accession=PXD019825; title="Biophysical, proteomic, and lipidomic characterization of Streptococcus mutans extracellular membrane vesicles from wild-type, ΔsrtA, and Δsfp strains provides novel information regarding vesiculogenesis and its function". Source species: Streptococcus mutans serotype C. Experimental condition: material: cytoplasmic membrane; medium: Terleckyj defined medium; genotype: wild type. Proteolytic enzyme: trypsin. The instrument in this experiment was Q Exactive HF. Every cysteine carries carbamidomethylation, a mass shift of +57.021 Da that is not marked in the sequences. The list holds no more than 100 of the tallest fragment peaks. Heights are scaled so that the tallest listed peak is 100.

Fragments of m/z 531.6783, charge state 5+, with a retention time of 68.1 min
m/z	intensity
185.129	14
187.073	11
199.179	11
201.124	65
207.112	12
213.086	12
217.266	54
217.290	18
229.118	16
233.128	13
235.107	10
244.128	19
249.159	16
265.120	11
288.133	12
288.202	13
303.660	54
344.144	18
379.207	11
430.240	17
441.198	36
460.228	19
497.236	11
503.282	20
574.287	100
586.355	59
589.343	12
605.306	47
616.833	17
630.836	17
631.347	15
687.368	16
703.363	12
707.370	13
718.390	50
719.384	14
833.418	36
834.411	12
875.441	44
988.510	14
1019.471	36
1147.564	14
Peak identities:
503.282	y4
875.441	y7 +DEK
988.510	y8 +L
707.370	b6
460.228	b8++ +PD
1147.564	b10 +ID
574.287	b10++
630.836	b11++ +I
703.363	b12-H2O++
244.128	int(TAA)
344.144	int(DID)
441.198	int(PDID)
Ranked matches:
1. KLQEAHPDIDIYTAALDEKLNEK, 90%
Modifications: none | Molecular formula: C117H188N30O40 | Intensity explained: 32% | Protein match: Uracil phosphoribosyltransferase (upp, Q8DST6)